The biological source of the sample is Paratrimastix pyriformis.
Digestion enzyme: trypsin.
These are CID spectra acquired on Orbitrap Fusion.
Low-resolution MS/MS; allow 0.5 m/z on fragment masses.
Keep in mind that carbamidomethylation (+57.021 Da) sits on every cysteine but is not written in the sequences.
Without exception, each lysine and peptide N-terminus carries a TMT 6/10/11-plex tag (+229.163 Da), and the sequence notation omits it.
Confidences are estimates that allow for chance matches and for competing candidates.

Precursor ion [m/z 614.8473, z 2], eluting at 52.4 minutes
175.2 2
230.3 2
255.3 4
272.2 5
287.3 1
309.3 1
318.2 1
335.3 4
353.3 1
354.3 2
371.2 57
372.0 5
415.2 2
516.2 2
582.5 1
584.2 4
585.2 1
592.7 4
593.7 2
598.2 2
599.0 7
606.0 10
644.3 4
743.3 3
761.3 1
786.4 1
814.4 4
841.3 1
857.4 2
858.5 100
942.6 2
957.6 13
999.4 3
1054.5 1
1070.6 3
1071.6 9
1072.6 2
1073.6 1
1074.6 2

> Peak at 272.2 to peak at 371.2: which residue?
With a residue mass of 99.1, valine (V) matches the gap of 99.0.

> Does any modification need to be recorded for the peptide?
No modifications to list.

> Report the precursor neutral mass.
M = (m/z − 1.00728) × 2 = 1227.680 Da.

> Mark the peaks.
175.2  y1 +R
272.2  y2 +P
371.2  y3 +V
814.4  y7
942.6  y8 +Q
415.2  b2 +GQ
644.3  b4 +TQ
743.3  b5 +V
858.5  b6 +D
957.6  b7 +V
1054.5  b8 +P
255.3  y2-NH3
606.0  precursor-H2O²⁺
372.0  y3 iso1

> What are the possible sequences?
#1 GQTQVDVPR [almost certain]

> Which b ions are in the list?
b2, b4, b5, b6, b7 and b8.

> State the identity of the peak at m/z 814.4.
The peak at m/z 814.4 is y7: the last 7 residues (TQVDVPR), charge 1+.

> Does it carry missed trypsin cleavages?
Zero missed sites.